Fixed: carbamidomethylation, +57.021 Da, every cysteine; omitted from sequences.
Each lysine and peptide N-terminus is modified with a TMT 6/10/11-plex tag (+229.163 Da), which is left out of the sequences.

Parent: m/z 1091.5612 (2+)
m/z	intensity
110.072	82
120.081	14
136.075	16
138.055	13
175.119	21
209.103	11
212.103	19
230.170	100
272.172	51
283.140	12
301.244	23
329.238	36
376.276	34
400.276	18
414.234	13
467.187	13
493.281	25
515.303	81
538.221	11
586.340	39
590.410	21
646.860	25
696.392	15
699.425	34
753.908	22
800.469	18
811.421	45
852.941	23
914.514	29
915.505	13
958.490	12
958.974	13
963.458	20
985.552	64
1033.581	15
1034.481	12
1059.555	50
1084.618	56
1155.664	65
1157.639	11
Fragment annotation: 414.234: y4, 329.238: b1, 400.276: b2, 515.303: b3, 586.340: b4, 699.425: b5, 800.469: b6, 914.514: b7, 985.552: b8, 1084.618: b9, 1155.664: b10, 646.860: b11 2+, 696.392: b12 2+, 753.908: b13 2+, 811.421: b14 2+, 963.458: y9-CH4SO, 301.244: a1, 1059.555: precursor-CH4SO 2+, 209.103: int. AH, 212.103: int. PN, 283.140: int. PNA, 467.187: int. HVDD, 110.072: immonium H, 230.170: whole tag
Interpretation: VADALTNAVAHVDDM(ox)PNAL (90%)
Chemical formula: C90[13C]4H153N24[15N]O32S
Precursor mass error: +6.4 ppm
Explained intensity: 75%
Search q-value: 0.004
Protein: Hemoglobin subunit alpha (HBA1, P69905)
Residues: 63-81
Taxon: Homo sapiens
Measured neutral mass: 2181.108 Da
Peptide ends: one end was not made by the enzyme
Order not fixed by the main ion series: P16-L19

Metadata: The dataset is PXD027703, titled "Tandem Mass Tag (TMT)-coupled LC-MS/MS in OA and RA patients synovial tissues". Source organism: Homo sapiens. Enzymatic digestion was performed using trypsin. Setup: Q Exactive, HCD.